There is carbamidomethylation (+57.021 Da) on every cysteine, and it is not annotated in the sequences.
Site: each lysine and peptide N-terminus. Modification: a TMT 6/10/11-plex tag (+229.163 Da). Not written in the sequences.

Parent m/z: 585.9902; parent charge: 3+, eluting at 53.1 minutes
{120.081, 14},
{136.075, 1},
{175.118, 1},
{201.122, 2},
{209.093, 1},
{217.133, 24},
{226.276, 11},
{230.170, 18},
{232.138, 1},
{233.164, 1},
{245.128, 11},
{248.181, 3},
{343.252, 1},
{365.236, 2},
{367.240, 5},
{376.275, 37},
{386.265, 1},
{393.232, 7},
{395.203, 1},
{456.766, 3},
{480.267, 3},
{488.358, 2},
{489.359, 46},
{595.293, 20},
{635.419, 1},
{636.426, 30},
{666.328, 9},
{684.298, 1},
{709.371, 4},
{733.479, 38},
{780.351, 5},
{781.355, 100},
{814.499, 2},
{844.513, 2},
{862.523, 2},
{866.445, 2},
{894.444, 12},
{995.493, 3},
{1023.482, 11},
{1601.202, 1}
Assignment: YSDADIEPFLK
Confidence: high
Molecular formula: C76[13C]8H128N14[15N]2O24 | Theoretical neutral mass: 1754.9496 Da | Precursor error: -0.5 ppm | Matched intensity: 90% | Protein: Cytoskeleton-associated protein 5 (CKAP5, Q14008) | Measured neutral mass: 1754.949 Da | Residues whose order the peaks leave open: none
Matched peaks:
120.081,Imm-F
136.075,Imm-Y
217.133,int. PF-CO
230.170,cleaved tag
245.128,int. PF
365.236,a1
367.240,y4++
376.275,y1
393.232,b1
480.267,b2
489.359,y2
595.293,b3
636.426,y3
666.328,b4
733.479,y4
781.355,b5
844.513,y5-H2O
862.523,y5
866.445,a6
894.444,b6
995.493,a7
1023.482,b7

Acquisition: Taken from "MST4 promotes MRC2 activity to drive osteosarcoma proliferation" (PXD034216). Taxonomy: Homo sapiens. Recorded for this sample: strain: SaOS-2; material: osteosarcoma cells; tmt mix: MST4 overexpression and empty vector control, three replicates each. Digestion of the proteins employed trypsin. The instrument was Orbitrap Fusion, and the fragmentation method was HCD.